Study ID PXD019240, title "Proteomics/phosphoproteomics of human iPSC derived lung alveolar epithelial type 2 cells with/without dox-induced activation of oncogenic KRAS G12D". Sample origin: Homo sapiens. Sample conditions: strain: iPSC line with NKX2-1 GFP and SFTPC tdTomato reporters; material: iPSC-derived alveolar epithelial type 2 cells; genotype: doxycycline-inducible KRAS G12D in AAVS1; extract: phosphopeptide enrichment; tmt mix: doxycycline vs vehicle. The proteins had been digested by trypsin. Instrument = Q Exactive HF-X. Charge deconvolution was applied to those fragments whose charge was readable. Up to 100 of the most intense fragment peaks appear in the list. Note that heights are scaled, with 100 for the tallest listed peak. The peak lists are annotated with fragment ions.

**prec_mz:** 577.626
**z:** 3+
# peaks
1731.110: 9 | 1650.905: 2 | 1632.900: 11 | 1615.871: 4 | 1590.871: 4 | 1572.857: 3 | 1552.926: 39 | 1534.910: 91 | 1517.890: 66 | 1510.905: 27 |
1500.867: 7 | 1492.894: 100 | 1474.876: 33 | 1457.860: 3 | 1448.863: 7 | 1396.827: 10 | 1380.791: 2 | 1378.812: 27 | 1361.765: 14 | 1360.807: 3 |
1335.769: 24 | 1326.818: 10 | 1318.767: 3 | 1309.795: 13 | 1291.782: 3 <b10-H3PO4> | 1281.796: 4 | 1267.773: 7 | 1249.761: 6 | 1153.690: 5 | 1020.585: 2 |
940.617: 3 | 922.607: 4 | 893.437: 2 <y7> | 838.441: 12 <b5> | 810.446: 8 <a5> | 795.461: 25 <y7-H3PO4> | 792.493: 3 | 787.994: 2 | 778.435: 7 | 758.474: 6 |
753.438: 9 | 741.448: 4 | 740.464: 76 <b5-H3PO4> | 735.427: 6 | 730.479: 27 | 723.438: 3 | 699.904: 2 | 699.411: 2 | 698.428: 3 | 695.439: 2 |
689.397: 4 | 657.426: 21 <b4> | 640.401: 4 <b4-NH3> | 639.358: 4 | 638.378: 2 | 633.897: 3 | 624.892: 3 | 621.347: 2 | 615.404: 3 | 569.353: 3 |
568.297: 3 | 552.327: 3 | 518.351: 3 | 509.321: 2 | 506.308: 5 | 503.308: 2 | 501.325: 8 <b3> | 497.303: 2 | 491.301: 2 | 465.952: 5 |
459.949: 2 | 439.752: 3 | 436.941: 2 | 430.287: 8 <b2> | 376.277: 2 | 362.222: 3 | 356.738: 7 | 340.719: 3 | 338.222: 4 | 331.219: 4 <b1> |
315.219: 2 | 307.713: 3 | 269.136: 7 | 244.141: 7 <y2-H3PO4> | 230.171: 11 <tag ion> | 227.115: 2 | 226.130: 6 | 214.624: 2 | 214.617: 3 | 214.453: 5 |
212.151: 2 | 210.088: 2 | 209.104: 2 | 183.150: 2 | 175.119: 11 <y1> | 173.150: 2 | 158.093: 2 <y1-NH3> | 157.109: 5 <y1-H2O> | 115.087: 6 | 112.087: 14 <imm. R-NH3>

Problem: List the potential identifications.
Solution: [+229.1629]-TVART[+79.9663]PLGQRS[+79.9663]R
ID confidence: 0.99